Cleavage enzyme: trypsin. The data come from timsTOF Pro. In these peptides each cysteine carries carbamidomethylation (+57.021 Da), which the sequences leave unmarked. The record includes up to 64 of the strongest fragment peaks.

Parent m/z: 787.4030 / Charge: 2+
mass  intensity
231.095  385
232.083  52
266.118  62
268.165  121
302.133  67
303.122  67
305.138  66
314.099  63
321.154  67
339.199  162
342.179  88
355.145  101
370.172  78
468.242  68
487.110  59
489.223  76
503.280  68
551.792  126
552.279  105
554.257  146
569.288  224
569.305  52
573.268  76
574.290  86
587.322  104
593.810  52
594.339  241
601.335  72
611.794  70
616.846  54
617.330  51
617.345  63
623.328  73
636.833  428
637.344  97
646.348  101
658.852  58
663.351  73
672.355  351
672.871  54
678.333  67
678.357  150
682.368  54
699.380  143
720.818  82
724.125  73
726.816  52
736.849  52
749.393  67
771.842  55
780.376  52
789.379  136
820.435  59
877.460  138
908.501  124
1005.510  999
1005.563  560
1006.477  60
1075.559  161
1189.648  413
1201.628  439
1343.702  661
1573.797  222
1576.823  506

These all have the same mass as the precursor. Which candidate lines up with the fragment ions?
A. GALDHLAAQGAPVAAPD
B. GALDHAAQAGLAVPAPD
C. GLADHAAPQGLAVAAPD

GALDHLAAQGAPVAAPD (A).

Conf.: confident
Peak annotations:
ion	m/z
y(2)	231.095
y(3)	302.133
y(6)	569.288
b(7)	678.357
b(8)	749.393
b(9)	877.460
b(11)	1005.510
b(12)^2+	551.792
b(13)	1201.628
b(14)^2+	636.833
b(15)	1343.702
b(15)^2+	672.355
b(15)-H2O^2+	663.351
precursor	1573.797
int. APV	268.165
int. APVA	339.199